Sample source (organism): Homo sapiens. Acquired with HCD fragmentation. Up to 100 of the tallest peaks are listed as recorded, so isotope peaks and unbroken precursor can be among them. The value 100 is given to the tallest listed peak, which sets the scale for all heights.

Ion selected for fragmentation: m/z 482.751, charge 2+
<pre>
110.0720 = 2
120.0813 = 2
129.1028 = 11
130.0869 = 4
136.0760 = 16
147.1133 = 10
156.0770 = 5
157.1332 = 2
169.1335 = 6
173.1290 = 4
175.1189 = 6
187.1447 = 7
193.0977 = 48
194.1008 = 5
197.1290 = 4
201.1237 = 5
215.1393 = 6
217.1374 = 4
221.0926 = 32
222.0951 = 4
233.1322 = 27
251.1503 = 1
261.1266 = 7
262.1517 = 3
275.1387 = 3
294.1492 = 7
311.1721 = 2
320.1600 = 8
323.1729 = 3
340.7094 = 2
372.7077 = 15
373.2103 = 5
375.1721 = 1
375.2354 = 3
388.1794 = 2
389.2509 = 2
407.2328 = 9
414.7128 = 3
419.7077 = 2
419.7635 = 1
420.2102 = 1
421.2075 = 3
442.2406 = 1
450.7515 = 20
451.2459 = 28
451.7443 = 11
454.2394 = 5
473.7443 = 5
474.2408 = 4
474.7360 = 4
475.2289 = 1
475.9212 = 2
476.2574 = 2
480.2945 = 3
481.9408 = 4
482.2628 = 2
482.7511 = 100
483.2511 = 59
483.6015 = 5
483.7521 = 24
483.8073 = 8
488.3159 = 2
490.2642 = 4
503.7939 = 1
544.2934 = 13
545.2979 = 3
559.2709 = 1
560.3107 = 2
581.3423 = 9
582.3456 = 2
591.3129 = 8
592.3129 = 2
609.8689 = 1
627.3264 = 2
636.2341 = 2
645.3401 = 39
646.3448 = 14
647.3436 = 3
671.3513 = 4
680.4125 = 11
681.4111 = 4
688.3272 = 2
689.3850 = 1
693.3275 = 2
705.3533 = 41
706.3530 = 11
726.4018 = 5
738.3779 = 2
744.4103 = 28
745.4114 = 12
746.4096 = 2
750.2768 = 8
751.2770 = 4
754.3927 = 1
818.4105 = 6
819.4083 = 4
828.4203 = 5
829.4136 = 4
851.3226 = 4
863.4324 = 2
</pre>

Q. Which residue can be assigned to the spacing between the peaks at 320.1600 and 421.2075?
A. Subtraction gives 101.0475, which matches the residue mass of threonine (T) (101.0477).

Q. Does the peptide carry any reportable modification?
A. Yes (oxidation on M7).

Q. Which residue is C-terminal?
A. Residue: lysine (K).

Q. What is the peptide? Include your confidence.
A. GYVTHLM(ox)K (prob. 99%)

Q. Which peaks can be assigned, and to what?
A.
482.7511 → prec 2+
483.2511 → prec 2+ isotope
193.0977 → a2
645.3401 → y5
221.0926 → b2
744.4103 → y6
233.1322 → int(LM(ox)-CO)
483.7521 → prec 2+ 2nd isotope
450.7515 → prec-CH4SO 2+
136.0760 → immonium Y
372.7077 → y6 2+
646.3448 → y5 isotope
544.2934 → y4
745.4114 → y6 isotope
129.1028 → y1-H2O
680.4125 → y6-CH4SO
147.1133 → y1
407.2328 → y3
581.3423 → y5-CH4SO
320.1600 → b3
261.1266 → int(LM(ox))
294.1492 → y2
373.2103 → y6 2+ isotope
473.7443 → prec-H2O 2+
454.2394 → y7 2+
201.1237 → int(VT)
726.4018 → y6-H2O
194.1008 → a2 isotope
671.3513 → b6
130.0869 → y1-NH3
173.1290 → int(VT-CO)
222.0951 → b2 isotope
681.4111 → y6-CH4SO isotope
545.2979 → y4 isotope
647.3436 → y5 2nd isotope
323.1729 → y5 2+
421.2075 → b4
480.2945 → y4-CH4SO
110.0720 → immonium H
627.3264 → y5-H2O
746.4096 → y6 2nd isotope
582.3456 → y5-CH4SO isotope
340.7094 → y6-CH4SO 2+
754.3927 → b7-CH4SO
251.1503 → int(HL)

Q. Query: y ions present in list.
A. y1, y2, y3, y4, y5, y6 and y7.

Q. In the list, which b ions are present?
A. b2, b3, b4 and b6.

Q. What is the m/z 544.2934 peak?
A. The peak at m/z 544.2934 comes from y4, that is, the last 4 residues (HLMK), charge 1+.

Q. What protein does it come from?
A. Small ribosomal subunit protein eS17 (RPS17, P08708), residues 52 to 59.